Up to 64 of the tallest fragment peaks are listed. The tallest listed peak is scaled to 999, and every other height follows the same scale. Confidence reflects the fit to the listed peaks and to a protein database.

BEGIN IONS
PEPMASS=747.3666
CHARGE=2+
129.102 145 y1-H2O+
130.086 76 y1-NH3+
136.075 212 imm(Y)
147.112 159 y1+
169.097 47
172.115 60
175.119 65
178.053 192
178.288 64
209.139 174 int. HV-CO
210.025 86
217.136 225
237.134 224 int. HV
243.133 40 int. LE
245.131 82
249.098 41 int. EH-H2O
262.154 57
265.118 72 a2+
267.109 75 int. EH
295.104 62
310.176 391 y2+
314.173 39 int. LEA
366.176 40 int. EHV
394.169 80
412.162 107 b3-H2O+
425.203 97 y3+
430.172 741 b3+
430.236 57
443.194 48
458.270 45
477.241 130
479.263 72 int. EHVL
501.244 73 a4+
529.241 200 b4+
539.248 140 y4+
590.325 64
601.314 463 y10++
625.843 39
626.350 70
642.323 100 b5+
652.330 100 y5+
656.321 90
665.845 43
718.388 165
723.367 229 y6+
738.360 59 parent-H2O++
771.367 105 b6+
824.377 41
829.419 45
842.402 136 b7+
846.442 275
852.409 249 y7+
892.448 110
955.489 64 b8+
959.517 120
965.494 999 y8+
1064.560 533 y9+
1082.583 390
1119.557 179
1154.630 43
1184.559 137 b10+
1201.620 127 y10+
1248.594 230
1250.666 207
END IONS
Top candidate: YEHVLEALNDYK (0.99)
Modified residues: none
Chemical formula: C68H100N16O22
Monoisotopic mass: 1492.7198 Da
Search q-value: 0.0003
Source protein: Metal-response element-binding transcription factor 2 (Mtf2, Q02395)
Position in protein: 317-328
Taxon: Mus musculus
Order taken from the database: Y1-E2

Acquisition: Source organism: Mus musculus. Experimental condition: strain: EGFP-SSC cell line; material: spermatogonial stem cell lysate; time: 48 h differentiation co-culture; extract: biotin-streptavidin peptide pull-down, on-bead digest. The digest was prepared with trypsin. Instrument: Orbitrap Fusion Lumos. The peak lists were processed by MaxQuant, which moves fragments of known charge to their 1+ m/z.